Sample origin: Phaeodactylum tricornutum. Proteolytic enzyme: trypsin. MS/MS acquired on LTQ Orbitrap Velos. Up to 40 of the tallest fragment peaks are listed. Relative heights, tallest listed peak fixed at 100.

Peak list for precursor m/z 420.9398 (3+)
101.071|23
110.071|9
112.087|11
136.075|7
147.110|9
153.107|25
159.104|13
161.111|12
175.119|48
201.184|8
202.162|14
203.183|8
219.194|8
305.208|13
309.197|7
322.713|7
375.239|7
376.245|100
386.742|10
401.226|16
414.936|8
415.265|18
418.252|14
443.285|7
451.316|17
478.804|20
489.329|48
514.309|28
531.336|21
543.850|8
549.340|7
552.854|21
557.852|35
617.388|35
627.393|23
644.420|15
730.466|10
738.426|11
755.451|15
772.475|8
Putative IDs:
  (+304.21)-AIQILSRR, probability 99%
Mods: an iTRAQ 8-plex tag on the N-terminus | Calculated mass: 1259.7981 Da | Intensity explained: 65% | Bond coverage: 6 of 7 | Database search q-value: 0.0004 | Protein's organism: Phaeodactylum tricornutum | Order not shown by the fragments: S6-R7
What each peak is:
175.119 → y1
418.252 → y3
531.336 → y4
644.420 → y5
322.713 → y5++
772.475 → y6
386.742 → y6++
443.285 → y7++
376.245 → b1
489.329 → b2
617.388 → b3
730.466 → b4
543.850 → b7++
401.226 → y3-NH3
514.309 → y4-NH3
627.393 → y5-NH3
755.451 → y6-NH3
414.936 → precursor-H2O+++
415.265 → precursor-NH3+++
101.071 → imm(Q)
112.087 → imm(R-NH3)